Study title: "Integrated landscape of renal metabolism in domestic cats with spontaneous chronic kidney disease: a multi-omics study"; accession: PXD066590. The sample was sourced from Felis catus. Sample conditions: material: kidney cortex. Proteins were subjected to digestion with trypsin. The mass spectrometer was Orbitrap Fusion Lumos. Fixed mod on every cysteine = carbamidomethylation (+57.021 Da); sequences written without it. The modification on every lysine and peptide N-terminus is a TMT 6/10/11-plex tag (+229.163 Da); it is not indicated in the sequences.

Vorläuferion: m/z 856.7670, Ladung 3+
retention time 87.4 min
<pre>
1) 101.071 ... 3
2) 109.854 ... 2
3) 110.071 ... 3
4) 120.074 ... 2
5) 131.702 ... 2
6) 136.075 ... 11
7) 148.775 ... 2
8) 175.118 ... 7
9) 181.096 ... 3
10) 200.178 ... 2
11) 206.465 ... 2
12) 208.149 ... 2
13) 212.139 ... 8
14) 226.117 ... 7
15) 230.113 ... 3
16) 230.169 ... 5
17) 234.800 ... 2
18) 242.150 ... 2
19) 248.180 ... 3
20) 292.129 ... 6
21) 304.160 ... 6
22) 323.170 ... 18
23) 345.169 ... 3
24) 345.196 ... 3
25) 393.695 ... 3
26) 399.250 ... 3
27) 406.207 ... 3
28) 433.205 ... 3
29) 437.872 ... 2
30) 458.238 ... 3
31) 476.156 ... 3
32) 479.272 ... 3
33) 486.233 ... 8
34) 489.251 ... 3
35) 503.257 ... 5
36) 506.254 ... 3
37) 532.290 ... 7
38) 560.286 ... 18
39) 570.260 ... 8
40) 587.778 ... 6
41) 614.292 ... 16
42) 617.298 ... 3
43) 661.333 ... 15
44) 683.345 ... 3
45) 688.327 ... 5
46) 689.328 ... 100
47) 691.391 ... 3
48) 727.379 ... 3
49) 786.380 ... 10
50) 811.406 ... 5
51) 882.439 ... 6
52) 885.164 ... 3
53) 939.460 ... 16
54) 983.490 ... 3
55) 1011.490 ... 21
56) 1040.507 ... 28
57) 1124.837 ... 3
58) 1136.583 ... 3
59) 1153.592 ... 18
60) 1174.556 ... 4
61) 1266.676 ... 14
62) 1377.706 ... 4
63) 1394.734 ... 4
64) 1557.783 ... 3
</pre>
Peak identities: b5 (689.328) | y9 (1040.507) | b8 (1011.490) | b4 (560.286) | int(PPQ) (323.170) | y10 (1153.592) | y8 (939.460) | int(PPQYQ) (614.292) | a5 (661.333) | y11 (1266.676) | immonium Y (136.075) | b6 (786.380) | y4 (570.260) | int(PPQY) (486.233) | int(PQ) (226.117) | a4 (532.290) | y1 (175.118) | int(QY) (292.129) | y2 (304.160) | y7 (882.439) | whole tag (230.169) | y6 (811.406) | y12 (1394.734) | b9 (1174.556) | y12-NH3 (1377.706) | y6++ (406.207) | b1 (345.196) | y5 (683.345) | y3 (433.205) | a8 (983.490) | immonium H (110.071) | y13 (1557.783) | b3 (489.251) | int(PPQYQL) (727.379) | immonium Q (101.071) | int(TGA) (230.113) | int(QL) (242.150)
Best match: DSGAEPPQYQLLTGAQIHEER
Conf.: firm, 99%
Modified residues: only the fixed ones; Elemental formula: C108[13C]4H175N30[15N]O38; Monoisotopic mass: 2567.2819 Da; Precursor mass error: -1.1 ppm; Cleavages seen: 18 of 20; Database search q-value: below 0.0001; From protein: Mitochondrial translational initiation factor 3 (MTIF3, A0ABI7Y3K8); Position in protein: 179-199; Taxon: Felis catus; Measured neutral mass: 2567.279 Da